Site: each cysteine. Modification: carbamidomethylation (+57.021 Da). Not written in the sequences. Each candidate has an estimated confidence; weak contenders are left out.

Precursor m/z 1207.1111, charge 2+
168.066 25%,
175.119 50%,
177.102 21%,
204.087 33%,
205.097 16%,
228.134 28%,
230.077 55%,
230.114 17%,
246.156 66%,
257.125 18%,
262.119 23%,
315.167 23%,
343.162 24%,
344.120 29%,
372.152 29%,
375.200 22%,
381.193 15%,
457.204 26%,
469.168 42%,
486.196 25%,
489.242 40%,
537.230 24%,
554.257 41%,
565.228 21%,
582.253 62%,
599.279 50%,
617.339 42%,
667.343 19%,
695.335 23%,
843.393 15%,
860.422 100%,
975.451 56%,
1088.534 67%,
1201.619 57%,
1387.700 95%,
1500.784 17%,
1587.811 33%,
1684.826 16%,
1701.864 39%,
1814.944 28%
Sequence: AANDNLLNSIWLLDNEKNEAR
Estimated confidence: 0.99
Elemental formula: C103H165N31O36
Calculated monoisotopic mass: 2412.2034 Da
Share of listed intensity explained: 82%
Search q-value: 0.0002
Source protein: Autonomous glycyl radical cofactor (grcA, A0A191W637)
Residues: 10-30
Species: Vibrio anguillarum
Measured neutral mass: 2412.208 Da
Stretches of unproven order: A1-N3, N15-E16
Peak assignments:
y1 175.119
internal NL 228.134
internal ND 230.077
y2 246.156
b3 257.125
internal LNS 315.167
internal DNL 343.162
internal NDN 344.120
b4 372.152
y3 375.200
internal NDNL 457.204
b5-NH3 469.168
b5 486.196
y4 489.242
b6-NH3 582.253
b6 599.279
y5 617.339
b7-NH3 695.335
y7-NH3 843.393
y7 860.422
y8 975.451
y9 1088.534
y10 1201.619
y11 1387.700
y12 1500.784
y13 1587.811
y14-NH3 1684.826
y14 1701.864
y15 1814.944

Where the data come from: Species sampled: Vibrio anguillarum. Digestion: trypsin. Fragmentation by HCD; spectra measured on Q Exactive.